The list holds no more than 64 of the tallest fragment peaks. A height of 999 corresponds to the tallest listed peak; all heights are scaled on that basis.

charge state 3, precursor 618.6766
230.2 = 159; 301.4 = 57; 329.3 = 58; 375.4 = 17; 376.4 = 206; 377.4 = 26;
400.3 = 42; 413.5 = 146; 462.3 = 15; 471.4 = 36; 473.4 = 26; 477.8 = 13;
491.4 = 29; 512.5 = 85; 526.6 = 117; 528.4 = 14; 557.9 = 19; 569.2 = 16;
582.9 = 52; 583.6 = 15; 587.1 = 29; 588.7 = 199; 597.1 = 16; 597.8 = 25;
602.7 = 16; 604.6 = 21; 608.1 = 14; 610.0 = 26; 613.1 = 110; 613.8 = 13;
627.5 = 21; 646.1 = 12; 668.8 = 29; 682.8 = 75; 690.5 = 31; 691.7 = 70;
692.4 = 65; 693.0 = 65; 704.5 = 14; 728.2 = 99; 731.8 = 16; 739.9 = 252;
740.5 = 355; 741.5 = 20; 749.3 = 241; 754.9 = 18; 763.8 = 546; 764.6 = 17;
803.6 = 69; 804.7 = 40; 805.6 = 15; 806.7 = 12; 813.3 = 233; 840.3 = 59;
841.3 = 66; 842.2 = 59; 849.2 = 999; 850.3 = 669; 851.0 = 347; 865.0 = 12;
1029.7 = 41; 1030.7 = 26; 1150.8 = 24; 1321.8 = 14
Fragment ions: 376.4 [y_1] | 491.4 [y_2] | 690.5 [y_4] | 803.6 [y_5] | 692.4 [y_10++] | 728.2 [y_11++] | 763.8 [y_12++] | 329.3 [b_1] | 400.3 [b_2] | 471.4 [b_3] | 627.5 [b_5] | 526.6 [b_8++] | 582.9 [b_9++] | 739.9 [b_12++] | 473.4 [y_2-H2O] | 301.4 [a_1] | 613.1 [p-H2O+++] | 377.4 [y_1 isotope] | 804.7 [y_5 isotope]
Proposed sequence: (+229.16)-VAAGVLC(+57.02)ELAQDK(+229.16) + a sodium ion in place of a proton (+21.982 Da) (site open) - 90%
Neutral mass: 1853.008 Da

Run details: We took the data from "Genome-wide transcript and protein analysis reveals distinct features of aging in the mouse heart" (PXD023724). organism=Mus musculus. Whole hearts lysed in SDS buffer, reduced/alkylated, methanol/chloroform precipitated, Lys-C/trypsin digested, TMT 10-plex labelled, basic reversed-phase fractionated into 24 fractions, LC-MS/MS on Orbitrap Fusion. Experimental condition: strain: Diversity Outbred; material: heart; mixed in run: 10 mice of ages 6, 12 and 18 months, both sexes. Digestion was done with trypsin. Data were collected with CID fragmentation on Orbitrap Fusion. Fragment tolerance: 0.5 m/z.